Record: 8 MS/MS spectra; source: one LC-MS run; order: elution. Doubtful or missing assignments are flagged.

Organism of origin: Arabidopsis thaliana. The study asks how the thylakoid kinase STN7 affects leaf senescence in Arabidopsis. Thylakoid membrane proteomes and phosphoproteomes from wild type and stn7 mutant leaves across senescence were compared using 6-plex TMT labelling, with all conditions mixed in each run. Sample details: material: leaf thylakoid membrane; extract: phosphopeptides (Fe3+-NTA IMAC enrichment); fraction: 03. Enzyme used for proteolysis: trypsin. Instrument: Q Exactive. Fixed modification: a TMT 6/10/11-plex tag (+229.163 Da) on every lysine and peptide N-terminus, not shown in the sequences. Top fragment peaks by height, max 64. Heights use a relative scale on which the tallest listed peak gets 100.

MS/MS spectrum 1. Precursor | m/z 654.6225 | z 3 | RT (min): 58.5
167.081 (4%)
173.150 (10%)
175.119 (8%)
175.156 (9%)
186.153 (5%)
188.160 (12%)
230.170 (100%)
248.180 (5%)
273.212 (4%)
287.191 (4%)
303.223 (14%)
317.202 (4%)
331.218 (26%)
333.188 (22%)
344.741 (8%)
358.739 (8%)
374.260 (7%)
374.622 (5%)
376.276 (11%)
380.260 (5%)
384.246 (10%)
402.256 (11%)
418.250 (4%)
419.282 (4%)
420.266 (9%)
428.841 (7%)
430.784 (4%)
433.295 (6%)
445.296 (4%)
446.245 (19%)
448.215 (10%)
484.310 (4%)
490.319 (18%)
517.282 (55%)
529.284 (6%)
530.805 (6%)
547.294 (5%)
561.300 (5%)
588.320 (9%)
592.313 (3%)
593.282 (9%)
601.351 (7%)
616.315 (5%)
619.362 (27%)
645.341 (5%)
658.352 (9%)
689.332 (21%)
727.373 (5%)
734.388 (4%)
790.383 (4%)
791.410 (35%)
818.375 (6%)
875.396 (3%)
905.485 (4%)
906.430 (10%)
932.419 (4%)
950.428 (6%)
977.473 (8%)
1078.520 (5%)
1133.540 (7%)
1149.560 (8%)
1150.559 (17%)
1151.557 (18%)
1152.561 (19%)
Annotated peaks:
175.12 y1
333.19 y3
448.22 y4
561.30 y5
658.35 y6
317.20 b1
446.25 b2
593.28 b3
727.37 y7-H3PO4
529.28 b3-CH4SO
616.32 b4-CH4SO
418.25 a2
230.17 tag ion
Rank 1: SEM[Oxidation]SQSQNS[Phospho]PIDTGR (good)
Probable co-eluting peptide: TADGDEGGK, charge 2, m/z 654.35; its peaks: y1 376.28, b2 402.26, y2 433.30, y3 490.32, b3 517.28, y4 619.36, b5 689.33, y5 734.39, y6 791.41, b6 818.38, b7 875.40, b8 932.42, y8 977.47

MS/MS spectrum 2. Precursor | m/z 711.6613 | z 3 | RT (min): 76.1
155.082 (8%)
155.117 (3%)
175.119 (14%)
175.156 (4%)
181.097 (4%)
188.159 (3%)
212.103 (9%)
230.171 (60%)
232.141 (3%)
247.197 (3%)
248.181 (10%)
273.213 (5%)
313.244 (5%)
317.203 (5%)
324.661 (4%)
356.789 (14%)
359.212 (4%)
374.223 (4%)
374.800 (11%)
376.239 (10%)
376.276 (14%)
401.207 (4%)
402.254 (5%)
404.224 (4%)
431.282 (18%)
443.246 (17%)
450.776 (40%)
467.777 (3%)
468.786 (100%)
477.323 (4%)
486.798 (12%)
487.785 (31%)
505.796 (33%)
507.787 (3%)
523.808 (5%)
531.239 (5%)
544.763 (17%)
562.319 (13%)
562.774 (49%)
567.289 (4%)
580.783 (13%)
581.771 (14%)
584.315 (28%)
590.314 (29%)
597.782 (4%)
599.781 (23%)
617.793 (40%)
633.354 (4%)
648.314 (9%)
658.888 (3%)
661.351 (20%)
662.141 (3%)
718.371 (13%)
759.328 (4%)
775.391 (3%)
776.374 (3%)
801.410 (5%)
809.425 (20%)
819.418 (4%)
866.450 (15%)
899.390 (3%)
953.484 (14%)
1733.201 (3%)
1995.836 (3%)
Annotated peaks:
175.12 y1
232.14 y2
404.22 y4
648.31 y6
324.66 y6^2+
776.37 y8
317.20 b1
374.22 b2
759.33 b5
584.32 y6-CH4SO
809.43 y9-CH4SO
866.45 y10-CH4SO
953.48 y11-CH4SO
599.78 y13-H2O^2+
443.25 b3-H3PO4
590.31 b4-H3PO4
661.35 b5-H3PO4
718.37 b6-H3PO4
819.42 b7-H3PO4
899.39 b7-H2O
230.17 tag ion
Rank 1: SGS[Phospho]FAGTAQSGPGAPM[Oxidation]ATGR (firm)

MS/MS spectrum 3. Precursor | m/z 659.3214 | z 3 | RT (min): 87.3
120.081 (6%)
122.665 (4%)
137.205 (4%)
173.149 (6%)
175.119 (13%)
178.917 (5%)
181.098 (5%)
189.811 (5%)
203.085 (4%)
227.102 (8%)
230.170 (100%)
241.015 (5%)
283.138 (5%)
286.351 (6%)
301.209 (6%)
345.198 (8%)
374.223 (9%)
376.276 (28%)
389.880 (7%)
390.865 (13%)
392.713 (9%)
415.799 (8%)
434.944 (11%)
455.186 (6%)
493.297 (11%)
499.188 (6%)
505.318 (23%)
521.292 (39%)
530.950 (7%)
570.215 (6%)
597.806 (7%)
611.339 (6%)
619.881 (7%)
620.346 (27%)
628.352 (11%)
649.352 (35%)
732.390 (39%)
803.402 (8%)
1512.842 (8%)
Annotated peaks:
376.28 y1
505.32 y2
620.35 y3
374.22 b2
521.29 b3
649.35 b4
732.39 b5-H3PO4
493.30 a3
227.10 internal PE
120.08 immonium F
230.17 tag ion
Rank 1: SGFQT[Phospho]PESNVDEK (good); SGFQTPES[Phospho]NVDEK (speculative)
These differ only in where the modification sits.

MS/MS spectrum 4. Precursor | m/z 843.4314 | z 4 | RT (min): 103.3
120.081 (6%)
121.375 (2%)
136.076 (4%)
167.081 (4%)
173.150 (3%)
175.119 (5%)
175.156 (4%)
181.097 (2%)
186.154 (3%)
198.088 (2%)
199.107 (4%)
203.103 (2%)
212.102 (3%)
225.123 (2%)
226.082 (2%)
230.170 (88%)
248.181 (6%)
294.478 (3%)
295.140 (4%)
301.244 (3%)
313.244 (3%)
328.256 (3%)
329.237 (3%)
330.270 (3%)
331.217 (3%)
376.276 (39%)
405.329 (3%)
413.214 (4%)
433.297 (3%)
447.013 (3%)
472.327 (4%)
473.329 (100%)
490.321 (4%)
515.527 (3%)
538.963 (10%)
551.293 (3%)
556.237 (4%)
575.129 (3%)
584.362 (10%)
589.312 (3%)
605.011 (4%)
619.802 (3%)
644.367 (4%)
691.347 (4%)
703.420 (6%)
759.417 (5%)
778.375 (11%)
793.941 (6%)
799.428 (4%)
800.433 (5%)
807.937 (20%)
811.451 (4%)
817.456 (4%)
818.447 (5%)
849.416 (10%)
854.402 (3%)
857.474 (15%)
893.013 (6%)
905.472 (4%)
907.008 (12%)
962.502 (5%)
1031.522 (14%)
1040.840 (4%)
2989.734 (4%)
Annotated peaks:
376.28 y1
473.33 y2
703.42 y4
818.45 y5
905.47 y6
331.22 b1
691.35 b5
778.38 b6
849.42 b7
962.50 b8
584.36 y3-H2O
800.43 y5-H2O
1031.52 b9-H3PO4
807.94 b12-H3PO4^2+
857.47 b13-H3PO4^2+
907.01 b14-H3PO4^2+
181.10 internal PT-H2O
199.11 internal PT
556.24 internal PTNQD
230.17 tag ion
Rank 1: TSESGSALS[Phospho]PEKVVPTNQDSDTEPK (firm)

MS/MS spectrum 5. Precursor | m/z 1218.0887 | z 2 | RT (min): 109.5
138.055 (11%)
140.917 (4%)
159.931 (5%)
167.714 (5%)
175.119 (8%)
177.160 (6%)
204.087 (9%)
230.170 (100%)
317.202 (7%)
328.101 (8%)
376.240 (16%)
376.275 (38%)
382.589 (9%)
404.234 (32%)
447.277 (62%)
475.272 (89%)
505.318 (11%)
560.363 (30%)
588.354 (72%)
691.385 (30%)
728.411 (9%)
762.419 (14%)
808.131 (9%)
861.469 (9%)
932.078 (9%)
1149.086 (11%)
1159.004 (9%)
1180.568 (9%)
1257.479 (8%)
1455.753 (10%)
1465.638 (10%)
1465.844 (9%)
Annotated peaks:
376.28 y1
505.32 y2
691.39 y4
762.42 y5
317.20 b1
404.23 b2
475.27 b3
588.35 b4
1180.57 y9-H3PO4
376.24 a2
447.28 a3
560.36 a4
230.17 tag ion
Rank 1: SSALPIETEYS[Phospho]GEAGEEK (fair); SSALPIET[Phospho]EYSGEAGEEK (speculative); SSALPIETEY[Phospho]SGEAGEEK (speculative)
These differ only in where the modification sits.

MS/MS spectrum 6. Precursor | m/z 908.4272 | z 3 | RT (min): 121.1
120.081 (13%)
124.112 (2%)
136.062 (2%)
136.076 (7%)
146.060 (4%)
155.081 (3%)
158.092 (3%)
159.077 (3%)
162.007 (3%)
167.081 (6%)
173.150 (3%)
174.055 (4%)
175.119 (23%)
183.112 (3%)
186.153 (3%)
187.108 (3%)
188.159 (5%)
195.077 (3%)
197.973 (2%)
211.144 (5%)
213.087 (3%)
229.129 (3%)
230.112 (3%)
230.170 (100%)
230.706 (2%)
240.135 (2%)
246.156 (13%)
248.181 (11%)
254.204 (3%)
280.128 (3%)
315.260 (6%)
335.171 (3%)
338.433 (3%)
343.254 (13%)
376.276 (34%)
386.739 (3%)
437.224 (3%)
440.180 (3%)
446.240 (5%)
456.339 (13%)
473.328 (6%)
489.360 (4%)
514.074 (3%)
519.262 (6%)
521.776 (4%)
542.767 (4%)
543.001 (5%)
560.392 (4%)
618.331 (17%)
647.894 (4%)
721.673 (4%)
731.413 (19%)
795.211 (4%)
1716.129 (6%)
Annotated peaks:
175.12 y1
246.16 y2
446.24 y4
519.26 b3
618.33 b4
731.41 b5
158.09 y1-NH3
229.13 y2-NH3
136.08 immonium Y
230.17 tag ion
Rank 1: DSSVLVSVSS[Phospho]PM[Oxidation]REYEWAEAR (speculative); DSSVLVS[Phospho]VSSPM[Oxidation]REYEWAEAR (speculative); DSSVLVSVSSPM[Oxidation]REY[Phospho]EWAEAR (speculative); DSSVLVSVS[Phospho]SPM[Oxidation]REYEWAEAR (speculative)
These differ only in where the modification sits.

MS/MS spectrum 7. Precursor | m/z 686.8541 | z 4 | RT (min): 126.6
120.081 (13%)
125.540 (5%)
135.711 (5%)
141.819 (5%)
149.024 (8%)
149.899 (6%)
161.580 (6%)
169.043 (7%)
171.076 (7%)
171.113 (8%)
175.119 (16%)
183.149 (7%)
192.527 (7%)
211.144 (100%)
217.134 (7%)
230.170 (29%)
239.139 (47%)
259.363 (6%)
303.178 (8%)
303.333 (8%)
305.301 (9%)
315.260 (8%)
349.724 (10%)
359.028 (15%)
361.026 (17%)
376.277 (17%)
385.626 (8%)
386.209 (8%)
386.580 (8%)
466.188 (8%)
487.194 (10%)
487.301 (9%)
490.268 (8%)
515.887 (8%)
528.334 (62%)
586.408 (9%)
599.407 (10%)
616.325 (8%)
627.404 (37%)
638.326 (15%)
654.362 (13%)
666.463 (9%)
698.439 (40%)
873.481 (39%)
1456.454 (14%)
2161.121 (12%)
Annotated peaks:
376.28 y1
528.33 b3
627.40 b4
698.44 b5
487.30 y2-NH3
315.26 a1
599.41 a4
120.08 immonium F
230.17 tag ion
Rank 1: IGQVAVGGAGGNPFLGQSM[Oxidation]S[Phospho]SQK (speculative); IGQVAVGGAGGNPFLGQSM[Oxidation]SS[Phospho]QK (speculative); IGQVAVGGAGGNPFLGQS[Phospho]M[Oxidation]SSQK (speculative)
These differ only in where the modification sits.

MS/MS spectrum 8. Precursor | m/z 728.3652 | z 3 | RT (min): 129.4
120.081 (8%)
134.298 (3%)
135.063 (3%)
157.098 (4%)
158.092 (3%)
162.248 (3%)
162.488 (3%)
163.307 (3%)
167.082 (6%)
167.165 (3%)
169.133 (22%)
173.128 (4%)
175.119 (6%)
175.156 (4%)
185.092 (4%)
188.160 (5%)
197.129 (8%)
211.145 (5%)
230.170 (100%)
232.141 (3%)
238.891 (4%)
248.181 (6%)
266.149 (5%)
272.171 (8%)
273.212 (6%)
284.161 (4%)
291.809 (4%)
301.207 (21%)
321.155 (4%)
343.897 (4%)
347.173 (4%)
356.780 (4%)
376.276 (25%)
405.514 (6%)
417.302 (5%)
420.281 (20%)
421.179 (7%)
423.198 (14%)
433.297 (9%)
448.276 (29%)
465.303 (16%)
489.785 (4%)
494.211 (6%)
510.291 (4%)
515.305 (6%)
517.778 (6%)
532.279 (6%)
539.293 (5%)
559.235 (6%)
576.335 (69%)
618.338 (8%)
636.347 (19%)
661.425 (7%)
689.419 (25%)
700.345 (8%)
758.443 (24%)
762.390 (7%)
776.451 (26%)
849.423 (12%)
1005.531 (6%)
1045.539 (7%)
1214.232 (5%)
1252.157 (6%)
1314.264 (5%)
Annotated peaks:
175.12 y1
272.17 y2
700.35 y6
301.21 b1
448.28 b2
576.34 b3
689.42 b4
776.45 b5
158.09 y1-NH3
539.29 y5-CH4SO
636.35 y6-CH4SO
758.44 b5-H2O
273.21 a1
420.28 a2
661.43 a4
266.15 internal PVS-H2O
284.16 internal PVS
120.08 immonium F
230.17 tag ion
Rank 1: AFQLSIS[Phospho]PVSGSPPM[Oxidation]SPR (tentative); AFQLSISPVSGS[Phospho]PPM[Oxidation]SPR (speculative); AFQLSISPVS[Phospho]GSPPM[Oxidation]SPR (speculative)
These differ only in where the modification sits.